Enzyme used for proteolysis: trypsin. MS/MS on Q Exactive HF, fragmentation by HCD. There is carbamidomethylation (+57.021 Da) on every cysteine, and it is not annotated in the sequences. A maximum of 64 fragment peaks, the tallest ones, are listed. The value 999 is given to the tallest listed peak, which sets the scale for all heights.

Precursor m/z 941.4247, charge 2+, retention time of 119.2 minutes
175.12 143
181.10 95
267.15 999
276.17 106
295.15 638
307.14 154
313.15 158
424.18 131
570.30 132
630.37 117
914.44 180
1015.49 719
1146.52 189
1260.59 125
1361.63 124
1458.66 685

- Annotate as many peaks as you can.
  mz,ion
175.12,y1 +R
276.17,y2 +T
570.30,y4 +FF
914.44,y7 +SEQ
1015.49,y8 +T
1146.52,y9 +M
1260.59,y10 +N
1361.63,y11 +T
1458.66,y12 +P
295.15,b2 +FF
424.18,b3 +E
267.15,a2
313.15,internal-PTN

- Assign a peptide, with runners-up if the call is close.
    FFEPTNMTSEQFFTR (prob. 99%)

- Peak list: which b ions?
  b2 and b3.

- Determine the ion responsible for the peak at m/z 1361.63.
  You are looking at y11 at m/z 1361.63, which corresponds to the last 11 residues (TNMTSEQFFTR), charge 1+.

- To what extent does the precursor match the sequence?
  The deviation from the calculated m/z of 941.4274 is -2.9 ppm.